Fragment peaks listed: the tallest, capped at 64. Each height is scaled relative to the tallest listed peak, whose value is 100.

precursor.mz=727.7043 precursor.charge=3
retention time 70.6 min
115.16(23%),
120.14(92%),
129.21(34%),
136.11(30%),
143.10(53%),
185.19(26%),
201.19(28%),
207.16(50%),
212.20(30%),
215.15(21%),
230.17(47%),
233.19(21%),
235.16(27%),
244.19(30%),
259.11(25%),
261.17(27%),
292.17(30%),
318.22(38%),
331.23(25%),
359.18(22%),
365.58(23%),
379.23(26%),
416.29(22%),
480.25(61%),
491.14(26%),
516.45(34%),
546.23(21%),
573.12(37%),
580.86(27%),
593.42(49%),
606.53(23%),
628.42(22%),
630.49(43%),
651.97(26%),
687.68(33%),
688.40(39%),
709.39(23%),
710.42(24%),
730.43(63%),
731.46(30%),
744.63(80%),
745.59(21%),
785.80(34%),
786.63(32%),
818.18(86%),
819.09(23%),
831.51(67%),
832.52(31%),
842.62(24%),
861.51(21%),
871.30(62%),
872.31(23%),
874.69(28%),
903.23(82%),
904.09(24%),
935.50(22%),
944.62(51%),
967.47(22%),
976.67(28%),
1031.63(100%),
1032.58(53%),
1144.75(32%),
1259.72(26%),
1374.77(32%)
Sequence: AASFGLM(ox)LDDISLTHLTFGR
Certainty: 0.99
Molecular formula: C97H153N25O30S
Theoretical neutral mass: 2180.0936 Da
Cleavages seen: 16 of 19
Protein's organism: Exaiptasia diaphana
Observed mass: 2180.091 Da
Fragment assignments: y3 (379.23), y4 (480.25), y5 (593.42), y6 (730.43), y7 (831.51), y8 (944.62), y9 (1031.63), y9 2+ (516.45), y10 (1144.75), y10 2+ (573.12), y11 (1259.72), y11 2+ (630.49), y12 (1374.77), y12 2+ (687.68), y13 2+ (744.63), y14 2+ (818.18), y15 2+ (874.69), y16 2+ (903.23), y17 2+ (976.67), b2 (143.10), b3 (230.17), y2-NH3 (215.15), b3-H2O (212.20), b4-H2O (359.18), b16-H2O 2+ (842.62), a2 (115.16), b5-H2O or y7 2+ (416.29), Imm-F (120.14), y6 iso1 (731.46), y7 iso1 (832.52), y9 iso1 (1032.58)

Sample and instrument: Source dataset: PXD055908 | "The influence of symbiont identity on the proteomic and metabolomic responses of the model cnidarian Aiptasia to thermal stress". The sample is from Exaiptasia diaphana. Enzymatic digestion was performed using trypsin. The spectra come from Orbitrap Fusion Lumos, and fragmentation was by HCD. The fragment scans are low resolution (about ±0.5 m/z).